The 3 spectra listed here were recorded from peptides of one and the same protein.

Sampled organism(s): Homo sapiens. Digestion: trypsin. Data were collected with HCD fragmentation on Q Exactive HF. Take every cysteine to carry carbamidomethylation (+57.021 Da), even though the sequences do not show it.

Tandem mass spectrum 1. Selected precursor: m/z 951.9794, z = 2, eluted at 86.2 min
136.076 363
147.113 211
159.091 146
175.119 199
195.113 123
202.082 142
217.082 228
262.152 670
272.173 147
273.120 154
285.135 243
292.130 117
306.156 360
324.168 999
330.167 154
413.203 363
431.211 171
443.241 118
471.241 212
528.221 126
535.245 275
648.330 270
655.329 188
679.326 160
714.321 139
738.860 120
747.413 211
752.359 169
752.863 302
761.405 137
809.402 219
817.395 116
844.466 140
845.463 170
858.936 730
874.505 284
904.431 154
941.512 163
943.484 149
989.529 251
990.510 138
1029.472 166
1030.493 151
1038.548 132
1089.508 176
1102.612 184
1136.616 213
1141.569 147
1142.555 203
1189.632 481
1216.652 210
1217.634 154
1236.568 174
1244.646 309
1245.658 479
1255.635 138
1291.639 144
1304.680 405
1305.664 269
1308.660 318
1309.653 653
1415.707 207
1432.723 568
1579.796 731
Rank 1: SVHFQDSLDLILSADSR
Conf.: confident
Other possibilities: n/a
Annotation:
136.076 363 unknown
147.113 211 unknown
159.091 146 unknown
175.119 199 y1
195.113 123 unknown
202.082 142 unknown
217.082 228 unknown
262.152 670 y2
272.173 147 unknown
273.120 154 unknown
285.135 243 internal HF
292.130 117 unknown
306.156 360 b3-H2O
324.168 999 b3
330.167 154 unknown
413.203 363 unknown
431.211 171 unknown
443.241 118 a4
471.241 212 b4
528.221 126 internal HFQD
535.245 275 y5
648.330 270 y6
655.329 188 unknown
679.326 160 unknown
714.321 139 b6
738.860 120 unknown
747.413 211 unknown
752.359 169 unknown
752.863 302 unknown
761.405 137 y7
809.402 219 unknown
817.395 116 unknown
844.466 140 unknown
845.463 170 unknown
858.936 730 y15 2+
874.505 284 y8
904.431 154 unknown
941.512 163 unknown
943.484 149 p-NH3 2+
989.529 251 y9
990.510 138 unknown
1029.472 166 b9
1030.493 151 unknown
1038.548 132 unknown
1089.508 176 unknown
1102.612 184 y10
1136.616 213 unknown
1141.569 147 unknown
1142.555 203 b10
1189.632 481 y11
1216.652 210 unknown
1217.634 154 unknown
1236.568 174 unknown
1244.646 309 unknown
1245.658 479 unknown
1255.635 138 b11
1291.639 144 unknown
1304.680 405 y12
1305.664 269 unknown
1308.660 318 unknown
1309.653 653 unknown
1415.707 207 y13-NH3
1432.723 568 y13
1579.796 731 y14

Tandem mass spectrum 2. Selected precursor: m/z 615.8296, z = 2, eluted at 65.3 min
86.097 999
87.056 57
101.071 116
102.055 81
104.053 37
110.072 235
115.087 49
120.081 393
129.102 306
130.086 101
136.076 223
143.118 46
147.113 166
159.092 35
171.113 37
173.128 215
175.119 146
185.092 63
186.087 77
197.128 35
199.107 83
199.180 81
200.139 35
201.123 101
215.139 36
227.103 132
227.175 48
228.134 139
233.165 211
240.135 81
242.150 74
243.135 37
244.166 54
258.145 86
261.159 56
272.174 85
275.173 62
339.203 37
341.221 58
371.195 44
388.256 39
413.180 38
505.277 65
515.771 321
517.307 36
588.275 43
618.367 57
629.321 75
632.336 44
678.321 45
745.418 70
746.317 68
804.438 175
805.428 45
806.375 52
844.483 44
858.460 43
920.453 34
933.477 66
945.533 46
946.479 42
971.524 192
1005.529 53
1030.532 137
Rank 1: SLPEWLSDRK
Conf.: confident
Other possibilities: n/a
Annotation:
86.097 999 imm L/I
87.056 57 unknown
101.071 116 unknown
102.055 81 imm E
104.053 37 unknown
110.072 235 unknown
115.087 49 unknown
120.081 393 unknown
129.102 306 y1-H2O
130.086 101 y1-NH3
136.076 223 unknown
143.118 46 unknown
147.113 166 y1
159.092 35 imm W
171.113 37 unknown
173.128 215 a2
175.119 146 unknown
185.092 63 unknown
186.087 77 unknown
197.128 35 unknown
199.107 83 unknown
199.180 81 unknown
200.139 35 unknown
201.123 101 b2
215.139 36 unknown
227.103 132 unknown
227.175 48 unknown
228.134 139 unknown
233.165 211 unknown
240.135 81 unknown
242.150 74 unknown
243.135 37 unknown
244.166 54 unknown
258.145 86 unknown
261.159 56 unknown
272.174 85 unknown
275.173 62 unknown
339.203 37 unknown
341.221 58 unknown
371.195 44 unknown
388.256 39 unknown
413.180 38 internal PEW
505.277 65 y4
515.771 321 y8 2+
517.307 36 unknown
588.275 43 unknown
618.367 57 unknown
629.321 75 unknown
632.336 44 unknown
678.321 45 unknown
745.418 70 unknown
746.317 68 unknown
804.438 175 y6
805.428 45 unknown
806.375 52 unknown
844.483 44 unknown
858.460 43 unknown
920.453 34 unknown
933.477 66 y7
945.533 46 unknown
946.479 42 unknown
971.524 192 unknown
1005.529 53 unknown
1030.532 137 y8

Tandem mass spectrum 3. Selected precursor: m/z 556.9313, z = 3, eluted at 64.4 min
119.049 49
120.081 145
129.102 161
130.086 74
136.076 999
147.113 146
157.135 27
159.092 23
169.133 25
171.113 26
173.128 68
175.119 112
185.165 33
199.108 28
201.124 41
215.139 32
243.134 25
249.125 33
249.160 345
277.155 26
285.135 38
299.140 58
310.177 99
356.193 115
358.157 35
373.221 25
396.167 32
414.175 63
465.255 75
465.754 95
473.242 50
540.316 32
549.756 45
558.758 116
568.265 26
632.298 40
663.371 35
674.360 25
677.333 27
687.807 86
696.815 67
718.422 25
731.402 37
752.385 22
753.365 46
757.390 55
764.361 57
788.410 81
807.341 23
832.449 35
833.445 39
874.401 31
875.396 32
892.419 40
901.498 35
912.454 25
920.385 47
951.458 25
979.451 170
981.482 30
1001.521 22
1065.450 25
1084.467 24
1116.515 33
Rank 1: YIEFHSQSGFYYK
Conf.: confident
Other possibilities: n/a
Annotation:
119.049 49 unknown
120.081 145 imm F
129.102 161 y1-H2O
130.086 74 y1-NH3
136.076 999 imm Y
147.113 146 y1
157.135 27 unknown
159.092 23 unknown
169.133 25 unknown
171.113 26 unknown
173.128 68 unknown
175.119 112 unknown
185.165 33 unknown
199.108 28 unknown
201.124 41 unknown
215.139 32 internal IE-CO
243.134 25 internal IE
249.125 33 unknown
249.160 345 a2
277.155 26 b2
285.135 38 internal FH
299.140 58 unknown
310.177 99 y2
356.193 115 unknown
358.157 35 unknown
373.221 25 unknown
396.167 32 internal EFH-H2O
414.175 63 internal EFH
465.255 75 unknown
465.754 95 unknown
473.242 50 y3
540.316 32 unknown
549.756 45 y9-H2O 2+
558.758 116 y9 2+
568.265 26 unknown
632.298 40 y10 2+
663.371 35 unknown
674.360 25 unknown
677.333 27 y5
687.807 86 y11-H2O 2+
696.815 67 y11 2+
718.422 25 unknown
731.402 37 unknown
752.385 22 unknown
753.365 46 y12 2+
757.390 55 unknown
764.361 57 y6
788.410 81 unknown
807.341 23 unknown
832.449 35 unknown
833.445 39 unknown
874.401 31 y7-H2O
875.396 32 y7-NH3
892.419 40 y7
901.498 35 unknown
912.454 25 unknown
920.385 47 unknown
951.458 25 unknown
979.451 170 y8
981.482 30 unknown
1001.521 22 unknown
1065.450 25 unknown
1084.467 24 unknown
1116.515 33 y9

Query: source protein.
Nucleolar protein 10 (NOL10, Q9BSC4).

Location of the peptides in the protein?
SLPEWLSDRK (19-28), YIEFHSQSGFYYK (118-130), SVHFQDSLDLILSADSR (277-293).

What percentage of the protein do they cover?
A total of 40 of 688 residues (6%).